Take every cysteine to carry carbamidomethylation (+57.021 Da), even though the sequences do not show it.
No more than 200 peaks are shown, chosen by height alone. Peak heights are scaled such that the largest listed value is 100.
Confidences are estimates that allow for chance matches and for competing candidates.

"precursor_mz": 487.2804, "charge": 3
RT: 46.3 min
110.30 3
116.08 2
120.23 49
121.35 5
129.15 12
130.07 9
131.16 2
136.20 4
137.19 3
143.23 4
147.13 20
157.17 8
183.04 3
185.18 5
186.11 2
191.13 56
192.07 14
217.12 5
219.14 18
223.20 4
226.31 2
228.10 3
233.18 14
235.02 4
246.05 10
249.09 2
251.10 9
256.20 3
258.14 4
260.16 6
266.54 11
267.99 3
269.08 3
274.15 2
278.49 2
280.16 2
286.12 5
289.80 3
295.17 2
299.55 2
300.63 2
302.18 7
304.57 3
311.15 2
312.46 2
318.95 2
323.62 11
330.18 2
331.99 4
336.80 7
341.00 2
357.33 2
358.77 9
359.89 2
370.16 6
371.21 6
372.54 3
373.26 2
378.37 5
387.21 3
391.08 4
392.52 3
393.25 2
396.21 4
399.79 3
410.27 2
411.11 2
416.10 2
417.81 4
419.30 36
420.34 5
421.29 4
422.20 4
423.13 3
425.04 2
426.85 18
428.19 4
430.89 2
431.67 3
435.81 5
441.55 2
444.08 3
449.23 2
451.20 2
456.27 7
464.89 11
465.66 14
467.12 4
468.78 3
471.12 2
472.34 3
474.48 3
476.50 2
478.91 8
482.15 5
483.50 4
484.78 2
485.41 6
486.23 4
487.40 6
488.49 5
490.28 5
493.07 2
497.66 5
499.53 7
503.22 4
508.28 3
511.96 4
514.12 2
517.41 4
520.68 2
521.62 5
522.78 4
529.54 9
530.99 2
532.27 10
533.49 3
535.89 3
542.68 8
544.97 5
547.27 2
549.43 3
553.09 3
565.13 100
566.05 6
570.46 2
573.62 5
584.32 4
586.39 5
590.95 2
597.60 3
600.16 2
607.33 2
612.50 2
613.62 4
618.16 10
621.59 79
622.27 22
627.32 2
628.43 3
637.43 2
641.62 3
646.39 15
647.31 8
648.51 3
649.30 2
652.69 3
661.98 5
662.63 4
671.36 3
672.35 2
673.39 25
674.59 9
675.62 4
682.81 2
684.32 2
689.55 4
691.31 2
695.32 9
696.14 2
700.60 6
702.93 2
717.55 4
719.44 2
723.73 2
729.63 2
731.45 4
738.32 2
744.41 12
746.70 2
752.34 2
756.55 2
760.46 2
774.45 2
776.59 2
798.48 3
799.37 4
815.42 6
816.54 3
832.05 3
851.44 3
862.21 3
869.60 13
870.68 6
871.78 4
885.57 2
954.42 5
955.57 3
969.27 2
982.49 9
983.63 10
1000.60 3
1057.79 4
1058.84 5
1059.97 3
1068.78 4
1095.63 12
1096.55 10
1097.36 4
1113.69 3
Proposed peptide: AFIAENRPTSLLK 0.99
Modifications: none | Theoretical neutral mass: 1458.8195 Da | Precursor mass error: -0.1 ppm | Intensity explained: 34% | Cleavages seen: 9 of 12 | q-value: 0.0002 | Neutral mass: 1458.819 Da
Fragment annotation:
y10^2 565.13
y11^2 621.59
a2 191.13
Imm-F 120.23
y1 147.13
b2 219.14
b6 646.39
y1-H2O 129.15
y8^2 464.89
b6^2 323.62
b5 532.27
b9-H2O 982.49
y12^2 695.32
y9^2 529.54
b6+i 647.31
y2 260.16
b9 1000.60

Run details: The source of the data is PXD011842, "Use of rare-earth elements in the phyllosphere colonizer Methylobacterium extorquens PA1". Sampled organism(s): Methylorubrum extorquens PA1. Conditions of this sample: strain: PA1; material: bacterial cells; setting: in planta (Arabidopsis thaliana phyllosphere). The sample was digested using trypsin. Instrument and fragmentation method: Orbitrap Fusion, HCD. Fragment tolerance: 0.5 m/z.